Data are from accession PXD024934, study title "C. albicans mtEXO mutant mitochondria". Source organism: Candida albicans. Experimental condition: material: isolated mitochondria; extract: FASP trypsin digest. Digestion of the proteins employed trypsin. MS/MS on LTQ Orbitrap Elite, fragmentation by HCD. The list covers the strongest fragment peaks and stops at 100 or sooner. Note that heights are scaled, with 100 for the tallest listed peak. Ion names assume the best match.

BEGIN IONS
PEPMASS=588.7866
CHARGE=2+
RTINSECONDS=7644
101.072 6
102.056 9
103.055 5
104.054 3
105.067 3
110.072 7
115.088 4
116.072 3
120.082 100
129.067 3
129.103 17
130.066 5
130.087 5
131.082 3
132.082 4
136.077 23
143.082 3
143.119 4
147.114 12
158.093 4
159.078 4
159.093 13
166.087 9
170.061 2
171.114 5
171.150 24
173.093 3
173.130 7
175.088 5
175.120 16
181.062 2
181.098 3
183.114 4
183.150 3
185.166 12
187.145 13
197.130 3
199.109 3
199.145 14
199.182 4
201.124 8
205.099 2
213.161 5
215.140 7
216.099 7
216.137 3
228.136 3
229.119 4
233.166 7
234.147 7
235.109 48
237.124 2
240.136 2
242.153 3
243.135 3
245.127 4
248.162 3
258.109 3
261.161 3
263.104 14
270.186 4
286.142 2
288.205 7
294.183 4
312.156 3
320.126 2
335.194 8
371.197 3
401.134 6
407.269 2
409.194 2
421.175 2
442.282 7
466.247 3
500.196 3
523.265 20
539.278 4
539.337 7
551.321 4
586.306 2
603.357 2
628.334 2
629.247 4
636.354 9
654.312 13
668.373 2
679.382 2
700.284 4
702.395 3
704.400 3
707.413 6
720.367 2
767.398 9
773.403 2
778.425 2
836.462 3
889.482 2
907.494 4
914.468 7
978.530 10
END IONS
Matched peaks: y1 +K = 147.114, y2 +S = 234.147, y3 +T = 335.194, y6 +DGF = 654.312, y7 +L = 767.398, y8 +F = 914.468, b2 +DF = 263.104, y1-H2O = 129.103, y1-NH3 = 130.087, y2-H2O = 216.137, a2 = 235.109, LDG internal = 286.142, DGF internal = 320.126, DGFT internal = 421.175, F immonium = 120.082
Sequence: DFFLDGFTSK
ID confidence: 0.99
Formula: C56H77N11O17; Explained intensity: 35%; Bonds covered: 6 of 9; Source protein: Transmembrane protein (CAALFM_C113750CA, Q5AKW5); Species: Candida albicans